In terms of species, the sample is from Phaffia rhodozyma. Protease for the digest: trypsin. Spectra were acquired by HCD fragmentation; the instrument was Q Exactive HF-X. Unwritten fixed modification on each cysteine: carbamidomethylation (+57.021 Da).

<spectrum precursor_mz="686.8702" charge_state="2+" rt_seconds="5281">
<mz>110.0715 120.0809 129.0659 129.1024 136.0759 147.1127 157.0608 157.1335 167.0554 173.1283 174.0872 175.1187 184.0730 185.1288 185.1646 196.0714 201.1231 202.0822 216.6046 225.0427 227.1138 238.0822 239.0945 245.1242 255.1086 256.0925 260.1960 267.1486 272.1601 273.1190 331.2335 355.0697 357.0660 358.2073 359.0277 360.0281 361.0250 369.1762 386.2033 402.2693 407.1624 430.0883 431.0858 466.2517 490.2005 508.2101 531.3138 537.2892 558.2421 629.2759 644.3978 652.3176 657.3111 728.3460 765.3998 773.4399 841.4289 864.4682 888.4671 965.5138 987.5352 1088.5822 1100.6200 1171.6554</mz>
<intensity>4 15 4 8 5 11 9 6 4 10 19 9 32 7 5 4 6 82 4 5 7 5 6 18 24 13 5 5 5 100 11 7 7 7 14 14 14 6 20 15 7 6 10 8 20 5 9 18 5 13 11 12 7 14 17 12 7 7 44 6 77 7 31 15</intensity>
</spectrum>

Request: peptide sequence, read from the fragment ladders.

Precursor m/z = 686.8702, charge = 2+, neutral mass = 1371.726 Da.

y series, read from the C-terminus, beginning at water plus a proton (19.018):
y1 147.1127: +128.0949 = K
y2 260.1960: +113.0833 = L/I
y3 331.2335: +71.0375 = A
y4 402.2693: +71.0358 = A
y5 531.3138: +129.0445 = E
y6 644.3978: +113.0840 = L/I
y7 773.4399: +129.0421 = E
y8 888.4671: +115.0272 = D
y9 987.5352: +99.0681 = V
y10 1100.6200: +113.0848 = L/I
y11 1171.6554: +71.0354 = A
The last y ion falls 201.08 short of MH+, which corresponds to a gap that fits N + S (order open)

b ladder, read from the N-terminal end, beginning with a proton (1.007):
b2 202.0822: +201.0749 = a gap that fits N + S (order open)
b3 273.1190: +71.0368 = A
b4 386.2033: +113.0843 = L/I

Combined: [201.0749 Da]ALVDELEAALK. These steps give only the mass of each gap. L is written for L/I.

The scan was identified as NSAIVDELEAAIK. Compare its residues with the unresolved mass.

201.0749 = NS (calculated 201.075)
Whole peptide: calculated 1371.725 Da, measured 1371.726.

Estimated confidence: 0.99
Explained peaks: 129.1024: y1-H2O, 147.1127: y1, 157.1335: internal-AI-CO, 174.0872: a2, 184.0730: b2-H2O, 185.1288: internal-AI, 202.0822: b2, 245.1242: a3, 255.1086: b3-H2O, 256.0925: b3-NH3, 260.1960: y2, 272.1601: internal-SAI, 273.1190: b3, 331.2335: y3, 358.2073: a4, 369.1762: b4-NH3, 386.2033: b4, 402.2693: y4, 531.3138: y5, 644.3978: y6, 773.4399: y7, 888.4671: y8, 987.5352: y9, 1100.6200: y10, 1171.6554: y11